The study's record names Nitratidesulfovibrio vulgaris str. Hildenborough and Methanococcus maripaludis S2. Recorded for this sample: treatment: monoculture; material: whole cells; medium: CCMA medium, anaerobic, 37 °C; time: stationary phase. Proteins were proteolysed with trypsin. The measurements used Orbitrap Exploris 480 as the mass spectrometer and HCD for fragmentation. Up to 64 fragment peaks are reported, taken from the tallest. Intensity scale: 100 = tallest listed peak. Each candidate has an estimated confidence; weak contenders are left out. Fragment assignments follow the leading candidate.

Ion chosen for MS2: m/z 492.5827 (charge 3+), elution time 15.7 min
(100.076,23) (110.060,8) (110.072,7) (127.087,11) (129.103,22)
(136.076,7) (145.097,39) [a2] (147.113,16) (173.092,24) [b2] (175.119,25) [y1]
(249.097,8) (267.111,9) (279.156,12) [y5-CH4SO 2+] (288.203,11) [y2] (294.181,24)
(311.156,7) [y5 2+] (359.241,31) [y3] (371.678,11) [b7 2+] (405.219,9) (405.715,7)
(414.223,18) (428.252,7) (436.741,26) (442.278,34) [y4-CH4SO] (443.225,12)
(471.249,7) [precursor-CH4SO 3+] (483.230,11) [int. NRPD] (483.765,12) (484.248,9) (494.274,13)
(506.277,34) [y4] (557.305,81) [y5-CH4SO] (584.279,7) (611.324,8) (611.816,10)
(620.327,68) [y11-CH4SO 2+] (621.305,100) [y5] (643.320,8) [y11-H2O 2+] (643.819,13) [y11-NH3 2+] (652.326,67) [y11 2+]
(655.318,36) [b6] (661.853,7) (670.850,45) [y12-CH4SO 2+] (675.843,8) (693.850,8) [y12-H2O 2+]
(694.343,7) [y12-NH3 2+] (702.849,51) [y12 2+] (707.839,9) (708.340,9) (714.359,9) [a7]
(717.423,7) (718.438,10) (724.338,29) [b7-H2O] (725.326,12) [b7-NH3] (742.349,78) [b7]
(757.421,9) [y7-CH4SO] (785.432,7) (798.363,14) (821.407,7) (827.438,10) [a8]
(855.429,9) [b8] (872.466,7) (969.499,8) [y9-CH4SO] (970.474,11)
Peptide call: ATNRPDSIDM[Oxidation]ALR 99%
PTMs: oxidation on M10
Molecular formula: C59H102N20O22S
Calculated mass: 1474.7198 Da
Precursor error: +4.4 ppm
Intensity explained: 71%
Bond coverage: 9 of 12
Precursor neutral mass: 1474.726 Da